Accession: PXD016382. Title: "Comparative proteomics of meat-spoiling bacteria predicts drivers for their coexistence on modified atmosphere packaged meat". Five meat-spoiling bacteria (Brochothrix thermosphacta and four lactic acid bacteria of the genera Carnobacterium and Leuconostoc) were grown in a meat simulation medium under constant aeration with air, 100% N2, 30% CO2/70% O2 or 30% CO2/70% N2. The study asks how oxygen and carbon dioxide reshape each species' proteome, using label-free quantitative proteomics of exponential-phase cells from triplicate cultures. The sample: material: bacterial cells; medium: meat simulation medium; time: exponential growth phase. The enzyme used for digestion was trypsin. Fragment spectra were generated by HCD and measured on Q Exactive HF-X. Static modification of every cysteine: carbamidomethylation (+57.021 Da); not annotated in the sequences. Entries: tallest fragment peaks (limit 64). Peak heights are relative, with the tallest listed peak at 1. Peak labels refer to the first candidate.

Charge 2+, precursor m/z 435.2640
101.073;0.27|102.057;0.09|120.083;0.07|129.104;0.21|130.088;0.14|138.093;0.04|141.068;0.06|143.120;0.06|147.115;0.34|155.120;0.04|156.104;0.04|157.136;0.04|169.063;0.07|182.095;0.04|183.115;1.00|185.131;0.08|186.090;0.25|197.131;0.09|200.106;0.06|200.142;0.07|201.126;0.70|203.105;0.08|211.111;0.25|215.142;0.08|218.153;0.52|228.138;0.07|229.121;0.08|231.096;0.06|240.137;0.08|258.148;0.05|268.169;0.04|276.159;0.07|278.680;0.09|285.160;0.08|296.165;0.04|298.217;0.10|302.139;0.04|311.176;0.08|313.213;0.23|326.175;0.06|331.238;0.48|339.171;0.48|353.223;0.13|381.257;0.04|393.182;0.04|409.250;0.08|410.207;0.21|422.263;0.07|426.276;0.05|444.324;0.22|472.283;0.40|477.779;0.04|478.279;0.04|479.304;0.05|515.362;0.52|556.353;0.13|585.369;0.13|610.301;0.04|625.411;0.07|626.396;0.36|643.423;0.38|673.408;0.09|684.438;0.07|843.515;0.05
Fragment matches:
y1-NH3+	130.088
y1+	147.115
y2-NH3+	201.126
y2+	218.153
ID: [Gln->pyro-Glu]-QAALLATAK
ID confidence: uncertain
Alternatives: INGPLVEK - outside chance
The evidence is split between these peptides.